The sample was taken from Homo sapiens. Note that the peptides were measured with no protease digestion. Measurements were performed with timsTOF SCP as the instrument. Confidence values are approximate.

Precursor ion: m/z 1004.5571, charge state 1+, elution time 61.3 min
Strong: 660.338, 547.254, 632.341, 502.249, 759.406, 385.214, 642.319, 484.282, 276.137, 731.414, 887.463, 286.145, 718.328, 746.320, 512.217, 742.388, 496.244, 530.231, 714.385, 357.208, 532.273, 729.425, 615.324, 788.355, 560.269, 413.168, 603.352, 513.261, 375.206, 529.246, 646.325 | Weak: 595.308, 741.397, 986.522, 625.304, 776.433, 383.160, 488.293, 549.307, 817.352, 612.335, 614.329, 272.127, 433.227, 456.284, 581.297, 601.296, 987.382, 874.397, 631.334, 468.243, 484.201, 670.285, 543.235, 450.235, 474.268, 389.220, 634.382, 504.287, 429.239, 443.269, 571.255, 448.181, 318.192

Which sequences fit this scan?
FQVGDLVQV (prob. 99%)

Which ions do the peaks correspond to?
272.127 internal VGD
276.137 b2
286.145 internal GDL
375.206 b3
385.214 internal VGDL
529.246 b5-H2O
530.231 b5-NH3
547.254 b5
612.335 y6-H2O
632.341 a6
642.319 b6-H2O
660.338 b6
729.425 y7
731.414 a7
741.397 b7-H2O
742.388 b7-NH3
759.406 b7
887.463 b8
986.522 prec-H2O

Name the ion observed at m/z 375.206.
The ion b3 gives the peak at m/z 375.206; it corresponds to the first 3 residues (FQV), charge 1+.